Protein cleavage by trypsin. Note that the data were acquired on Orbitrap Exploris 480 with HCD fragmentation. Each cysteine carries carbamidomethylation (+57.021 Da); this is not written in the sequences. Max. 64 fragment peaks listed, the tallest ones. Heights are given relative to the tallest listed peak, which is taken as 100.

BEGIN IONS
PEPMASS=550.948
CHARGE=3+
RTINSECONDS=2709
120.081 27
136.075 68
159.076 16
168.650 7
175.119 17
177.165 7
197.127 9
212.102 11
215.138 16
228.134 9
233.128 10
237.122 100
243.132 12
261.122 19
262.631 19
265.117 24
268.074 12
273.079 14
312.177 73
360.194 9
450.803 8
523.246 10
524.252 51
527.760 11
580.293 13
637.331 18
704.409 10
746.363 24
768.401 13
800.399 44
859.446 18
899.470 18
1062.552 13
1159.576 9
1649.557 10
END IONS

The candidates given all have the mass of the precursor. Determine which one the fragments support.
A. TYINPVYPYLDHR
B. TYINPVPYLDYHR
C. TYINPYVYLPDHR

Answer: C
Count the b and y ions that match: 8 for A, 7 for B and 10 for C.

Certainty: firm
Fragment annotation: 175.12 y1, 312.18 y2, 524.25 y4, 262.63 y4 2+, 637.33 y5, 800.40 y6, 899.47 y7, 1159.58 y9, 580.29 y9 2+, 265.12 b2, 523.25 y8-NH3 2+, 360.19 b3-H2O, 237.12 a2, 212.10 int(NP), 228.13 int(IN), 233.13 int(PY-CO), 261.12 int(PY), 136.08 Y immonium